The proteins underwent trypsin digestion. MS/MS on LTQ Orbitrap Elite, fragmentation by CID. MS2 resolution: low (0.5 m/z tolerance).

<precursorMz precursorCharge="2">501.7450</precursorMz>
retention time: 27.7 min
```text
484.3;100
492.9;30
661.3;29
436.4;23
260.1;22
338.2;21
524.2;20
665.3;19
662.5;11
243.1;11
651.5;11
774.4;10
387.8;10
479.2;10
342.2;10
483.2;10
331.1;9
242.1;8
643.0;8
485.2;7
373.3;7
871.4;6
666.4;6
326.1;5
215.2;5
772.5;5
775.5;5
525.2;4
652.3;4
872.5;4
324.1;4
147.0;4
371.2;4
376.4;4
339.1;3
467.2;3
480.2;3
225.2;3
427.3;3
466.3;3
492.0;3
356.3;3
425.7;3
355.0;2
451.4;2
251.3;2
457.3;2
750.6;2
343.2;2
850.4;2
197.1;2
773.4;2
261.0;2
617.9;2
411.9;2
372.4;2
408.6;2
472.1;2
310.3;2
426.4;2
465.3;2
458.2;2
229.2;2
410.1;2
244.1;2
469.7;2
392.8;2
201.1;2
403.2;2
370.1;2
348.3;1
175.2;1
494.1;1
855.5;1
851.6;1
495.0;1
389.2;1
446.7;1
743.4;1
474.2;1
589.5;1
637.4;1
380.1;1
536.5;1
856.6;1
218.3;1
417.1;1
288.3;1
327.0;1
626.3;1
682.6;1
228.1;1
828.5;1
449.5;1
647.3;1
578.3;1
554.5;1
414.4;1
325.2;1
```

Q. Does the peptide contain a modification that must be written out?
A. Negative.

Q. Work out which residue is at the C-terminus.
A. Arginine, R.

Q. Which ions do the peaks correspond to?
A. 338.2: y2 +YR, 467.2: y3 +E, 524.2: y4 +G, 661.3: y5 +H, 331.1: y5++, 774.4: y6 +I, 387.8: y6++, 871.4: y7 +P, 436.4: y7++, 342.2: b3 +MPI, 479.2: b4 +H, 665.3: b6 +GE, 324.1: b3-H2O, 492.9: precursor-H2O++, 480.2: b4 isotope, 525.2: y4 isotope, 662.5: y5 isotope, 666.4: b6 isotope, 775.5: y6 isotope, 872.5: y7 isotope

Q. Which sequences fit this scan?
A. MPIHGEYR [confident, 99%]

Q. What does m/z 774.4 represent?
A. m/z 774.4 is labelled y6, which refers to the last 6 residues (IHGEYR), charge 1+.

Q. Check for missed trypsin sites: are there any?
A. No.

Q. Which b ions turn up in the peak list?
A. b3, b4 and b6.